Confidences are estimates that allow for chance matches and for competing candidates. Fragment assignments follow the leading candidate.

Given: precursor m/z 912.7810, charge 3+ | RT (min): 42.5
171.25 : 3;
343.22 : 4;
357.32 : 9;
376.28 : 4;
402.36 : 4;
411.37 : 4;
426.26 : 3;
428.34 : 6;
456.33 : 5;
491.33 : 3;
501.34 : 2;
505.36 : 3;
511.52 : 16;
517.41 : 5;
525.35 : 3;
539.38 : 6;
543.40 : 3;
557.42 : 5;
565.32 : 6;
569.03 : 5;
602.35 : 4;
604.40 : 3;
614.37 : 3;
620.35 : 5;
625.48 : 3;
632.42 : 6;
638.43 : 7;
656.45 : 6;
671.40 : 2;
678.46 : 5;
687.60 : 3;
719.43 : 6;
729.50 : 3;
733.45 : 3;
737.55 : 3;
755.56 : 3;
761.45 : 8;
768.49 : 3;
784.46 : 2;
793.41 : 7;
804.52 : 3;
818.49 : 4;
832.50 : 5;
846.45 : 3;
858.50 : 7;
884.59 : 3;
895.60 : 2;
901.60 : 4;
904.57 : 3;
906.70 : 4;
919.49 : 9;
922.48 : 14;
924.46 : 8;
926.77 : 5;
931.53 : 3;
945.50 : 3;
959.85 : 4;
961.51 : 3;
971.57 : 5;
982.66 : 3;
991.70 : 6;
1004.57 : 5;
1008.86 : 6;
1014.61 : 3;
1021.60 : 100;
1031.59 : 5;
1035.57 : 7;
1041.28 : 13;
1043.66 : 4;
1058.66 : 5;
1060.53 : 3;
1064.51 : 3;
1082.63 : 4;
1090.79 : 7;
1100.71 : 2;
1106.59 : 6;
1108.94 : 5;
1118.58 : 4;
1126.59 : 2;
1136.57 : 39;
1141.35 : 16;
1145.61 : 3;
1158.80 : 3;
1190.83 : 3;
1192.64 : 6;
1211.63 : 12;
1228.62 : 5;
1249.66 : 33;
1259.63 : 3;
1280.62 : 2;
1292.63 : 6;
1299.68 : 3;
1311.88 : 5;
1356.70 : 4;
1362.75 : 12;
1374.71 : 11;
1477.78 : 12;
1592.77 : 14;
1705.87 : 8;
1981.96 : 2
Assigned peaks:
402.36 → y3
517.41 → y4
632.42 → y5
761.45 → y6
924.46 → y7
1021.60 → y8
511.52 → y8++
1136.57 → y9
1249.66 → y10
1362.75 → y11
1477.78 → y12
1592.77 → y13
1705.87 → y14
1981.96 → y16
991.70 → y16++
1041.28 → y17++
1090.79 → y18++
1141.35 → y19++
1190.83 → y20++
171.25 → b2
357.32 → b4
456.33 → b5
557.42 → b6
656.45 → b7
755.56 → b8
884.59 → b9
1031.59 → b10
1259.63 → b12
1374.71 → b13
858.50 → b16++
614.37 → y5-H2O
1004.57 → y8-NH3
1118.58 → y9-H2O
539.38 → b6-H2O
638.43 → b7-H2O
737.55 → b8-H2O
1126.59 → b11-H2O
1356.70 → b13-H2O
428.34 → a5
Top hit: LGADVTVVEM[+15.9949]LDDILDPYEDDVKR (99%)
Elemental formula: C118H190N28O44S
Calculated monoisotopic mass: 2735.3211 Da
Mass error: +0.0 ppm
Matched intensity: 62%
Backbone bonds with an ion: 19 of 23
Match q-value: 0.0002
Order taken from the database: L1-G2, A3-D4, V22-R24

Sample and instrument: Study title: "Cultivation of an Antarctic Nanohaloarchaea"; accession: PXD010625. Experimental condition: run type: fraction series; organism: Candidatus Nanohaloarchaeum antarcticus with Halorubrum lacusprofundi (enrichment co-culture); material: cells (whole cell protein extract); extract: SDS-PAGE gel slice, in-gel trypsin digest; fraction: gel slice 52-95 kDa. Proteins were subjected to digestion with trypsin. MS instrument: Orbitrap Fusion Lumos. Fragment m/z values are accurate only to about 0.5.